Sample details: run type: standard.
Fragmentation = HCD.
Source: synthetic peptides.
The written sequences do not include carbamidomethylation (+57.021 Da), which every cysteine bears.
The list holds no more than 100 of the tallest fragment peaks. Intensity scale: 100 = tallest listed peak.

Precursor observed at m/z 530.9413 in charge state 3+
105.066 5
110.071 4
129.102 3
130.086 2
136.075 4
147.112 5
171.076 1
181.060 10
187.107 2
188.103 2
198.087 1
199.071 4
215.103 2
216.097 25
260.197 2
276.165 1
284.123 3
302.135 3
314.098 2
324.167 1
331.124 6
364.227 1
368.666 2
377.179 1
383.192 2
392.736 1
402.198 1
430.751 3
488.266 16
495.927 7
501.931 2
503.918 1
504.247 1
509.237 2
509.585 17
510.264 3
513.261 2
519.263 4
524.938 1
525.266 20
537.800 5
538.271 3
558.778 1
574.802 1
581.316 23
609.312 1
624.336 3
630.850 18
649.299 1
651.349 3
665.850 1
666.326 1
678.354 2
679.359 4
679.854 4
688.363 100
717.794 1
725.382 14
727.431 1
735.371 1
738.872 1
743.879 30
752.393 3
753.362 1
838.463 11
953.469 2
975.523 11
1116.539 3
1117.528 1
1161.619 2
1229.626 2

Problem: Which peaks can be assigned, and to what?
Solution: 147.112 y1 +K, 260.197 y2 +L, 624.336 y5 +SNY, 725.382 y6 +T, 838.463 y7 +I, 975.523 y8 +H, 488.266 y8++, 537.800 y9++ +V, 1161.619 y10 +S, 581.316 y10++, 630.850 y11++ +V, 688.363 y12++ +D, 752.393 y13++ +Q, 501.931 y13+++, 216.097 b2 +SQ, 331.124 b3 +D, 377.179 b7++, 129.102 y1-H2O, 130.086 y1-NH3, 679.359 y12-H2O++, 679.854 y12-NH3++, 743.879 y13-NH3++, 198.087 b2-H2O, 199.071 b2-NH3, 314.098 b3-NH3, 368.666 b7-NH3++, 188.103 a2, 524.938 precursor-H2O+++, 525.266 precursor-NH3+++, 187.107 VS internal, 215.103 DV internal, 284.123 DVS-H2O internal, 302.135 DVS internal, 324.167 SVH internal, 110.071 Imm-H, 136.075 Imm-Y

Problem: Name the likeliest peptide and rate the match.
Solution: SQDVSVHITSNYLK [almost certain, 99%]